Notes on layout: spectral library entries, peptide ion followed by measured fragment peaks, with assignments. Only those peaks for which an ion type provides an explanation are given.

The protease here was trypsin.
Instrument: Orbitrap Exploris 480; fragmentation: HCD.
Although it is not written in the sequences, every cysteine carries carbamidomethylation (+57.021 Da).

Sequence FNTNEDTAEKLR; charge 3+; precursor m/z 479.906
102.055	20	immonium E
120.081	100	immonium F
175.119	11	y(1)
245.094	7	b(2)-NH3
262.118	10	b(2)
288.204	5	y(2)
359.218	10	y(6)(2+)
416.302	6	y(3)
472.248	5	y(8)-H2O(2+)
474.233	5	precursor-NH3(3+)
538.271	9	y(9)(2+)
545.346	7	y(4)
588.798	21	y(10)(2+)
616.381	8	y(5)
637.306	22	y(11)-NH3(2+)
645.815	10	y(11)(2+)
717.428	9	y(6)
832.451	11	y(7)
961.498	9	y(8)
Confidence in the match: very high